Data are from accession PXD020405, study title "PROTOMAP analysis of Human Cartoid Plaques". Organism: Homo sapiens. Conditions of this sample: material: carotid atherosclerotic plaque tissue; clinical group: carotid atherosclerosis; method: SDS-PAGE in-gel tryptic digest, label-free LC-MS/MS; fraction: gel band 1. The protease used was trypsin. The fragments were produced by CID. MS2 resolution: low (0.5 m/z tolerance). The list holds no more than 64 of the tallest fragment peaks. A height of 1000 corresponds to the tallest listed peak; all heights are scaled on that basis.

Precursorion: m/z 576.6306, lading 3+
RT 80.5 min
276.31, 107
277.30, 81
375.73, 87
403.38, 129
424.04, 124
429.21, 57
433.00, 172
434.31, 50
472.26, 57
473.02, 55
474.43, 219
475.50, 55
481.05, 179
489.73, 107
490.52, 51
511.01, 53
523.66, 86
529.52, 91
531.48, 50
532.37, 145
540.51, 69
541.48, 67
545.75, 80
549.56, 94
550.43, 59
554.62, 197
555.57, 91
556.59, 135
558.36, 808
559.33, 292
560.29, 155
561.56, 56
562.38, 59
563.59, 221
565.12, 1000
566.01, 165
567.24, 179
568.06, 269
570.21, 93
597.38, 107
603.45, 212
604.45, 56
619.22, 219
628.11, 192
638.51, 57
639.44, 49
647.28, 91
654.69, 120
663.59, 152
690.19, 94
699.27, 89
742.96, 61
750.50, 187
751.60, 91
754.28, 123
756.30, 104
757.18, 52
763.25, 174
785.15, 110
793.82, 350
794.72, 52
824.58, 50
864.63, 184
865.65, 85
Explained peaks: none made
Hits: unknown
Measured neutral mass: 1726.870 Da